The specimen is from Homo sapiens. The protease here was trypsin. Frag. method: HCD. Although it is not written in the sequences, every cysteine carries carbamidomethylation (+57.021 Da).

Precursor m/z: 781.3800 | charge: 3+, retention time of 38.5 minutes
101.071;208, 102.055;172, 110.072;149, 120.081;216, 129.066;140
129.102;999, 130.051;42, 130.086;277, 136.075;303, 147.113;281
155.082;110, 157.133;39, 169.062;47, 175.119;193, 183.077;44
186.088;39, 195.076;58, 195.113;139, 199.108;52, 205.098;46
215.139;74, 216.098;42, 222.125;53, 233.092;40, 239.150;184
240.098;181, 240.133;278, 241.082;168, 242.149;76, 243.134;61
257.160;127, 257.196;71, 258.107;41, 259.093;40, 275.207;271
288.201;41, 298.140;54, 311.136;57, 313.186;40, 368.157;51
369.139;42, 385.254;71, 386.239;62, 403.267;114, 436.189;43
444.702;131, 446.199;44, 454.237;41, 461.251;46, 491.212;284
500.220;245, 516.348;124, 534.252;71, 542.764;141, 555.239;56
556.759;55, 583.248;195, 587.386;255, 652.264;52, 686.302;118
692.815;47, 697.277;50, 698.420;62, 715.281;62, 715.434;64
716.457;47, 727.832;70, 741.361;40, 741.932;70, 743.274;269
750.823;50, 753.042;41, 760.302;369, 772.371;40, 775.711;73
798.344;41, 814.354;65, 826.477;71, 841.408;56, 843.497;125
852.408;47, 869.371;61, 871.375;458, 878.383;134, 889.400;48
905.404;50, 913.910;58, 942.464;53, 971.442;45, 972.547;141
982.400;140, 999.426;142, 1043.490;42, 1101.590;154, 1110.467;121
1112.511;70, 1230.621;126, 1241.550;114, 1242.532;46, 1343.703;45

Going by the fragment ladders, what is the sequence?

The uncharged mass of the precursor at m/z 781.3800 (3+) is 2341.118 Da.

y series, reading in from the C-terminus, initial value water plus a proton (19.018):
y1 147.113: +128.095 = K
y2 275.207: +128.094 = K
y3 403.267: +128.060 = Q
y4 516.348: +113.081 = L/I
y5 587.386: +71.038 = A
y6 715.434: +128.048 = Q
y7 843.497: +128.063 = Q
y8 972.547: +129.050 = E
y9 1101.590: +129.043 = E
y10 1230.621: +129.031 = E
y11 1343.703: +113.082 = L/I
From the last y ion up to MH+: 998.42 = an open gap

The b series goes from the N-terminus, and its starting value is a proton (1.007):
b 183.077: +182.070 = an open gap
b 583.248: +400.171 = an open gap
b 743.274: +160.026 = C(+57.02)
b 871.375: +128.101 = K
b 999.426: +128.051 = Q
b 1112.511: +113.085 = L/I
b 1241.550: +129.039 = E

Sequence with mass gaps: [182.070][400.171]CKQLEEEQQALQKK. Read L as L or I.

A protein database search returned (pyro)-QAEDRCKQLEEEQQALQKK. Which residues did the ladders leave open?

182.070 = (pyro)-QA (calculated 182.069)
400.171 = EDR (calculated 400.171)
Whole peptide: calculated 2341.133 Da, measured 2341.118.

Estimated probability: 0.90
Ions assigned:
mz,ion
101.07,imm Q
102.06,imm E
129.10,y1-H2O
130.09,y1-NH3
147.11,y1
155.08,a2
183.08,b2
215.14,LE-CO internal
240.10,EQ-H2O internal
241.08,EE-H2O internal
242.15,QL internal
243.13,LE internal
257.16,KQ internal
257.20,y2-H2O
258.11,EQ internal
259.09,EE internal
275.21,y2
313.19,QAL internal
385.25,y3-H2O
386.24,y3-NH3
403.27,y3
436.19,b7 2+
491.21,b8-H2O 2+
500.22,b8 2+
516.35,y4
556.76,b9 2+
583.25,b5
587.39,y5
698.42,y6-NH3
715.28,a6
715.43,y6
743.27,b6
775.71,prec-NH3 3+
814.35,b13 2+
826.48,y7-NH3
843.50,y7
869.37,b14-H2O 2+
871.38,b7
878.38,b14 2+
905.40,b15-NH3 2+
913.91,b15 2+
972.55,y8
982.40,b8-NH3
999.43,b8
1101.59,y9
1112.51,b9
1230.62,y10
1241.55,b10
1343.70,y11